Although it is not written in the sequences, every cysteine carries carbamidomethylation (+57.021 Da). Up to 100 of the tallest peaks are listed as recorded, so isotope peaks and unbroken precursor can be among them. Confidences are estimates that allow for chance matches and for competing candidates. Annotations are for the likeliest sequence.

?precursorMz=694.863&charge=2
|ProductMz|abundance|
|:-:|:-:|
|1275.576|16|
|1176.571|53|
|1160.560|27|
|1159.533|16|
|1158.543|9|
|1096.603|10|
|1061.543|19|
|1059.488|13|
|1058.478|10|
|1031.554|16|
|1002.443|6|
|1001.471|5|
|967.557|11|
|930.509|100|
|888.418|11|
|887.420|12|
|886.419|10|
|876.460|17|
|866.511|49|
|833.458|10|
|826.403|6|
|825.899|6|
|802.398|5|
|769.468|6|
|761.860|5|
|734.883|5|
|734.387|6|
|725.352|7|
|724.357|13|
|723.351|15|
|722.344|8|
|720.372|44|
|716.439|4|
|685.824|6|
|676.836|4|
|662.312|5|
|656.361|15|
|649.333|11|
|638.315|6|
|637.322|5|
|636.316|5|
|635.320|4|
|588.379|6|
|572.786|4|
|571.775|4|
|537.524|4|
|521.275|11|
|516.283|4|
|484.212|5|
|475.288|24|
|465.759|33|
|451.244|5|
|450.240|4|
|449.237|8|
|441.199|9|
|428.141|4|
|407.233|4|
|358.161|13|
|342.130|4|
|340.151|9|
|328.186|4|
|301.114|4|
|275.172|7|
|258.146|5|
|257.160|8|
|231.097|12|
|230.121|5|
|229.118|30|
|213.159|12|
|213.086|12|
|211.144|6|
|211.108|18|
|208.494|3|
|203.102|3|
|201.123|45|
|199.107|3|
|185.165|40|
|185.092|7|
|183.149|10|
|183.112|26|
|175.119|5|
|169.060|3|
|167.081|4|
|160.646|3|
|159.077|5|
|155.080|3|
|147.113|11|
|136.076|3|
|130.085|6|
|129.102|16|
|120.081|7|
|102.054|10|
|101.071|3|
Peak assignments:
imm Q	101.071
a1	102.054
y1-H2O	129.102
y1-NH3	130.085
y1	147.113
a2	201.123
b2-H2O	211.108
b2	229.118
b2 13C	230.121
b3-H2O	340.151
b3	358.161
y3	407.233
b4-H2O	441.199
y8++	465.759
y9++	516.283
y4	521.275
y5	649.333
y6	720.372
y7	833.458
y8-CH4SO	866.511
y8	930.509
y9-CH4SO	967.557
y9	1031.554
y10-CH4SO	1096.603
Shortlist:
* EVETPIAQNM(ox)LK, 0.90
Molecular formula: C59H101N15O21S; Calculated monoisotopic mass: 1387.7017 Da; Intensity explained: 43%; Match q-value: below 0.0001; Species: Toxoplasma gondii; Precursor neutral mass: 1387.711 Da; Residues the ladder does not order: E1-V2, M10-L11

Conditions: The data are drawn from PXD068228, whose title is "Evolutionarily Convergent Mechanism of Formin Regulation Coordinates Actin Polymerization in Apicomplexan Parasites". Species sampled: Toxoplasma gondii ME49. Recorded for this sample: strain: ME49; extract: in-gel tryptic digest. The peptides come from proteins digested with trypsin. Recorded on Orbitrap Eclipse.